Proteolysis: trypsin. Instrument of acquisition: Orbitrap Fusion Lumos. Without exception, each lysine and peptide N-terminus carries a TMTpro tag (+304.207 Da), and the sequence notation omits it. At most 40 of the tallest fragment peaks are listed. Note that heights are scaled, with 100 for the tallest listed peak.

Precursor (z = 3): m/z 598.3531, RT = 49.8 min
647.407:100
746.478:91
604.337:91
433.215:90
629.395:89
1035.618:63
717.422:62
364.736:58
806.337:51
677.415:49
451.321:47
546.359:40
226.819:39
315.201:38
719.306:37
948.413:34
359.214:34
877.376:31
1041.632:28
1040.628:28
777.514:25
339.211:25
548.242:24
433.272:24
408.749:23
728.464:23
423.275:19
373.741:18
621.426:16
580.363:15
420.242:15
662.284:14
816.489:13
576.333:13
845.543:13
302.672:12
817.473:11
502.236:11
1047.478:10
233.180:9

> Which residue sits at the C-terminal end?
Lysine, written K.

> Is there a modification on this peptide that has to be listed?
No, none to report.

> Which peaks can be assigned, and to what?
339.211 = y(3)^2 | 451.321 = y(1) | 580.363 = y(2) | 604.337 = b(4) | 677.415 = y(3) | 717.422 = b(5) | 816.489 = b(6) | 817.473 = y(5)-H2O

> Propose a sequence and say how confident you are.
GGGQIVAAGTPEK
Match confidence: secure, 99%
Alternative assignments: none close